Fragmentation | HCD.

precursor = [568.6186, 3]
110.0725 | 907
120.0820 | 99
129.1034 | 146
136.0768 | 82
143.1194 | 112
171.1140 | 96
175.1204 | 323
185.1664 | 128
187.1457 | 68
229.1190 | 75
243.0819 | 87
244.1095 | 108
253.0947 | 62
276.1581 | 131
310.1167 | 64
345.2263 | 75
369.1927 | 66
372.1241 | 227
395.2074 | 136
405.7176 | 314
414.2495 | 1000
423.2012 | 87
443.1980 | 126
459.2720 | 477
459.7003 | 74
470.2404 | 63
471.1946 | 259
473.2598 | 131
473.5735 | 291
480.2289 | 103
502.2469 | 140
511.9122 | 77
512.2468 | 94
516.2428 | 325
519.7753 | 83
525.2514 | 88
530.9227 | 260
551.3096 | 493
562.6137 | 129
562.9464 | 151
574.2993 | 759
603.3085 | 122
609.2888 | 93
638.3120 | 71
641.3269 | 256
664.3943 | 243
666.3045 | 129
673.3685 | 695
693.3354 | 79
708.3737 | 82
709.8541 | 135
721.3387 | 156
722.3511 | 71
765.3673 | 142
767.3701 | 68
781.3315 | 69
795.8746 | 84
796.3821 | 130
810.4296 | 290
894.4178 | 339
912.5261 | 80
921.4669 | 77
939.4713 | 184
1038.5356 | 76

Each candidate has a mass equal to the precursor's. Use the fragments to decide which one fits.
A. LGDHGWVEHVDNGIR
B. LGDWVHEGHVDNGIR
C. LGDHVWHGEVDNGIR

A

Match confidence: 99%
Fragment annotation:
* 175.1204 = y1
* 345.2263 = y3
* 459.2720 = y4
* 574.2993 = y5
* 673.3685 = y6
* 810.4296 = y7
* 405.7176 = y7++
* 939.4713 = y8
* 470.2404 = y8++
* 1038.5356 = y9
* 519.7753 = y9++
* 641.3269 = y11++
* 709.8541 = y12++
* 473.5735 = y12+++
* 767.3701 = y13++
* 511.9122 = y13+++
* 795.8746 = y14++
* 530.9227 = y14+++
* 171.1140 = b2
* 423.2012 = b4
* 480.2289 = b5
* 666.3045 = b6
* 765.3673 = b7
* 894.4178 = b8
* 516.2428 = b9++
* 921.4669 = y8-H2O
* 143.1194 = a2
* 395.2074 = a4
* 638.3120 = a6
* 562.6137 = prec-H2O+++
* 562.9464 = prec-NH3+++
* 229.1190 = internal-VE
* 244.1095 = internal-GW
* 253.0947 = internal-DH
* 310.1167 = internal-GDH
* 110.0725 = imm(H)
* 512.2468 = y13+++ iso1
* 796.3821 = y14++ iso1